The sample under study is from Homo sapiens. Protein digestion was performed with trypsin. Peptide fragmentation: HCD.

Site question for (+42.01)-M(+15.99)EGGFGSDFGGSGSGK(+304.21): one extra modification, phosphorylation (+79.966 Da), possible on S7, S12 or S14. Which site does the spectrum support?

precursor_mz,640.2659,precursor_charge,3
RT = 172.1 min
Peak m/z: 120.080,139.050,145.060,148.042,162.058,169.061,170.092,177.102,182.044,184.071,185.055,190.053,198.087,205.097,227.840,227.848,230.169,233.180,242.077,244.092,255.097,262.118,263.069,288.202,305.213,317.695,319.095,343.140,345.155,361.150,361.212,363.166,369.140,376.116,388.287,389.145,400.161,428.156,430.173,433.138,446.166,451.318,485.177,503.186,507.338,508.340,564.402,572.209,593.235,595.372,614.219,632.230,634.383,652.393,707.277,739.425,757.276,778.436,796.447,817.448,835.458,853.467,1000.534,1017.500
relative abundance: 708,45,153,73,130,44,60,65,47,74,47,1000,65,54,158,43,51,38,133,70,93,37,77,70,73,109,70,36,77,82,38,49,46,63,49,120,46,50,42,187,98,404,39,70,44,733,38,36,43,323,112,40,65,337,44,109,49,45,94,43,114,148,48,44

The modified residue is S7: (+42.01)-M(+15.99)EGGFGS(+79.97)DFGGSGSGK(+304.21). A modification at S7 accounts for y5 at 739.425, y6 at 796.447 and y7 at 853.467, whereas one at S12 does not. On the basis of y3 at 595.372, y4 at 652.393 and y7 at 853.467, the site that fits is S7, not S14.

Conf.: near certain
Annotation: y1 +K(+304.21) at 451.318; y2 +G at 508.340; y3 +S at 595.372; y4 +G at 652.393; y5 +S at 739.425; y6 +G at 796.447; y7 +G at 853.467; y8 +F at 1000.534; b1 +(+42.01)-M(+15.99) at 190.053; b2 +E at 319.095; b3 +G at 376.116; b4 +G at 433.138; y4-H2O at 634.383; y4-H2O++ at 317.695; y5-H2O++ at 361.212; y6-H2O at 778.436; y7-H2O at 835.458; b2-CH4SO at 255.097; b4-CH4SO at 369.140; a1 at 162.058; internal GS at 145.060; internal GF-CO at 177.102; internal GF at 205.097; internal EGG at 244.092; internal GGF at 262.118; Imm-F at 120.080; intact tag at 305.213